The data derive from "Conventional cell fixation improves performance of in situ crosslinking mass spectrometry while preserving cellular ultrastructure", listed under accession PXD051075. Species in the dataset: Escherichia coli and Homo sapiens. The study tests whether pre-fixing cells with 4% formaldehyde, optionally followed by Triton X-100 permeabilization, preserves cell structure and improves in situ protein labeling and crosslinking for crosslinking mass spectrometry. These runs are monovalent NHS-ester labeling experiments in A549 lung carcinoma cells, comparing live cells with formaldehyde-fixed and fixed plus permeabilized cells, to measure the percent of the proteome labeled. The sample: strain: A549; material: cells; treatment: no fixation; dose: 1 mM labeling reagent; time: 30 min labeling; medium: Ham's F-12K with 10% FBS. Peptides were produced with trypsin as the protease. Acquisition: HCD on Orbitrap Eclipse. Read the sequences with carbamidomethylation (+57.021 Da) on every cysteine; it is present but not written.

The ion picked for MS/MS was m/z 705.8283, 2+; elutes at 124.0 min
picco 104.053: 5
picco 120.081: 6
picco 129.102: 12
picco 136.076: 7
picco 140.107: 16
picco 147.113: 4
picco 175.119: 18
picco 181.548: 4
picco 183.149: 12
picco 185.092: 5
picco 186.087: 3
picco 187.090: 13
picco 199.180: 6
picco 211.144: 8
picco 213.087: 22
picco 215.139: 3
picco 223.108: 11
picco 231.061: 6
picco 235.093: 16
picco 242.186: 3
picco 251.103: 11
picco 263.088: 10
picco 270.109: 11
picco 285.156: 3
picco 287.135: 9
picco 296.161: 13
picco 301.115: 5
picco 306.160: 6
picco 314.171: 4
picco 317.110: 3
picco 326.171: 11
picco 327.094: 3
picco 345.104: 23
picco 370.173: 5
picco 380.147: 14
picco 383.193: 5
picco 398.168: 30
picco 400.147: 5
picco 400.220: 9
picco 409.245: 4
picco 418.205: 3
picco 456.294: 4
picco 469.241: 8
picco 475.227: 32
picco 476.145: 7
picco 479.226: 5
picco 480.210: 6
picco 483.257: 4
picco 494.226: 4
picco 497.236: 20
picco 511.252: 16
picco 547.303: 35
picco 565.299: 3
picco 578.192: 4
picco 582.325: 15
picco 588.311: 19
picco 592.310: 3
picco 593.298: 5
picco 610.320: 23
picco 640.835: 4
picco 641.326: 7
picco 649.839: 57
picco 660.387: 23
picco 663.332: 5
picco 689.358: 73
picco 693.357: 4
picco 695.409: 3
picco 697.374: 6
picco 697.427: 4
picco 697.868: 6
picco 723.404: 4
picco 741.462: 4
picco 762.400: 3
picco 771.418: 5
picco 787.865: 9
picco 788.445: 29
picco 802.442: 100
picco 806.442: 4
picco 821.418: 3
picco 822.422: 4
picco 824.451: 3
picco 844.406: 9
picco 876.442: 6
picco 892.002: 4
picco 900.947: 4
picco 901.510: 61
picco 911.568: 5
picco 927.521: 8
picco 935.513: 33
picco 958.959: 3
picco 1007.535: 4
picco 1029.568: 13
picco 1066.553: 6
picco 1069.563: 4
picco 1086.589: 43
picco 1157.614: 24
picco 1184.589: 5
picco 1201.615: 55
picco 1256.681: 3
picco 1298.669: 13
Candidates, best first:
1. DDNMFQIGK(prop)MR [0.90]
Mods: propionylation on K9; Molecular formula: C59H95N17O19S2; Precursor mass error: -0.8 ppm; Matched intensity: 17%; Cleavages seen: 8 of 10; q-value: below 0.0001; Source protein: Activated RNA polymerase II transcriptional coactivator p15 (SUB1, P53999); Residues: 60-70; Residues the ladder does not order: G8-K9
Assigned peaks: y1 175.119 | y2 306.160 | y4 547.303 | y5 660.387 | y6 788.445 | y7 935.513 | y8 1066.553 | b2 231.061 | b3 345.104 | b4 476.145 | y6-NH3 771.418 | b3-H2O 327.094 | a3 317.110 | immonium M 104.053 | immonium F 120.081